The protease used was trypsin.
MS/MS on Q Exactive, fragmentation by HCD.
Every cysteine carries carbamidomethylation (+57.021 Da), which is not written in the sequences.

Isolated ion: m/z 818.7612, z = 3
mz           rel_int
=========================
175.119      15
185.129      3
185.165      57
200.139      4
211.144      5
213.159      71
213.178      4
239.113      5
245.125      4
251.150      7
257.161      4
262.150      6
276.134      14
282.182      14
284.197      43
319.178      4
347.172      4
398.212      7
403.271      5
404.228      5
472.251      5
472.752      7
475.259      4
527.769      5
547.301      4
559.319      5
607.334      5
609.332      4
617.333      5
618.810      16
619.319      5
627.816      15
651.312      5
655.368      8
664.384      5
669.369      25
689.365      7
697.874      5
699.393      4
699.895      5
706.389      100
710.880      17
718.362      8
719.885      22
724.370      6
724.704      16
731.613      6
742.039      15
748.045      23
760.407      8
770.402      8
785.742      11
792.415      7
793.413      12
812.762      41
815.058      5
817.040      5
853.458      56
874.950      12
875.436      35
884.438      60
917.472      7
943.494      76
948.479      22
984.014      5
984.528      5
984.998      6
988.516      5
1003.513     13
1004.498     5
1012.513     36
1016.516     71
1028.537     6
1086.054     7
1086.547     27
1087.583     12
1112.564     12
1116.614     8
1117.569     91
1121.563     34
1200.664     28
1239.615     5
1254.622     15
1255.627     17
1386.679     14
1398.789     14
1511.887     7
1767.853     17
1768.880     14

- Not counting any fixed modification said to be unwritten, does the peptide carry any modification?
  Nope.

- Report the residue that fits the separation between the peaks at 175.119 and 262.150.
  That is a gap of 87.031, so it matches serine (S) (residue mass 87.032).

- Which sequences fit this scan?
  1. VLAFGAKPESSLHTYFPSFLSR - 99%

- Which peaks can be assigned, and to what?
  175.119 y1 | 185.129 internal LA | 185.165 a2 | 200.139 internal AK | 213.159 b2 | 239.113 internal HT | 245.125 y2-NH3 | 251.150 internal LH | 257.161 internal GAK | 262.150 y2 | 276.134 internal AFG | 284.197 b3 | 347.172 internal AFGA | 404.228 internal FGAK | 559.319 b6 | 609.332 y5 | 618.810 y10-H2O^2 | 627.816 y10^2 | 651.312 internal PESSLH | 669.369 b13^2 | 689.365 y6-NH3 | 706.389 y6 | 710.880 b14-H2O^2 | 719.885 b14^2 | 724.370 y19^3 | 748.045 y20^3 | 785.742 y21^3 | 792.415 b15-H2O^2 | 812.762 p-H2O^3 | 853.458 y7 | 874.950 b16^2 | 875.436 y15-H2O^2 | 884.438 y15^2 | 948.479 y16^2 | 984.014 y17^2 | 1003.513 y18-H2O^2 | 1012.513 y18^2 | 1016.516 y8 | 1086.054 y19^2 | 1087.583 b11 | 1112.564 y20-H2O^2 | 1117.569 y9 | 1121.563 y20^2 | 1200.664 b12 | 1254.622 y10 | 1255.627 y10 isotope | 1767.853 y15